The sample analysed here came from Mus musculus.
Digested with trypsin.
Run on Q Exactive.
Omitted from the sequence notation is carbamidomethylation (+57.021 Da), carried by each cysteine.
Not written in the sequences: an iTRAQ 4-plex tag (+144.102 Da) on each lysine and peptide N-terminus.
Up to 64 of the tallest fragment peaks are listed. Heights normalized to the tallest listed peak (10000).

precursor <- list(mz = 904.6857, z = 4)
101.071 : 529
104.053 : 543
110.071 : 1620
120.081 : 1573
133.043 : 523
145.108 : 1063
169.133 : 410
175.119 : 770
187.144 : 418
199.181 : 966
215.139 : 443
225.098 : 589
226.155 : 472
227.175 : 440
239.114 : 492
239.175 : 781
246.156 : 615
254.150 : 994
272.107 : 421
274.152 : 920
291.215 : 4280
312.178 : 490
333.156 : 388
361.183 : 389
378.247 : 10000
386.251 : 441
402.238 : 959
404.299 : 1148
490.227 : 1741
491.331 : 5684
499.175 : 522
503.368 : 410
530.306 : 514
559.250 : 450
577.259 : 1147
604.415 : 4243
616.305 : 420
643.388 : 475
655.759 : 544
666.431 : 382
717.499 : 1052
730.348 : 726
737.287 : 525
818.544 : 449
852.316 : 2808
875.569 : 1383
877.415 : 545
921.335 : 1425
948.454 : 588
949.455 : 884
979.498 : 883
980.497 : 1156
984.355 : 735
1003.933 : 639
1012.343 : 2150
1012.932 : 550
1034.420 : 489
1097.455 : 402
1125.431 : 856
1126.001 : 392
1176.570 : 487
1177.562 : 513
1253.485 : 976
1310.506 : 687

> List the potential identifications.
ESESCDCLQGFQLTHSLGGGTGSGMGTLLISK
Match probability: 99%
Other possibilities: none

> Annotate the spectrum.
imm Q 101.07 | imm M 104.05 | imm H 110.07 | imm F 120.08 | imm C(cam) 133.04 | intact tag 145.11 | internal-LT-CO 187.14 | internal-LL-CO 199.18 | internal-LT 215.14 | internal-HS 225.10 | internal-LL 227.18 | internal-TH 239.11 | a1 246.16 | b1 274.15 | y1 291.22 | internal-QGF 333.16 | b2 361.18 | y2 378.25 | b3 490.23 | y3 491.33 | b4-H2O 559.25 | b4 577.26 | y4 604.42 | y5 717.50 | b5 737.29 | y6 818.54 | b6 852.32 | y7 875.57 | a7 984.36 | b7 1012.34 | b8 1125.43 | b19 2+ 1126.00 | b9 1253.49 | b10 1310.51

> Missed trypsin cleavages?
None.

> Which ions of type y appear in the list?
y1, y2, y3, y4, y5, y6 and y7.

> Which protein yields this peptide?
Tubulin beta-2A chain (Tubb2a, Q7TMM9), residues 123 to 154; the same sequence is also encoded elsewhere (other genes: 1).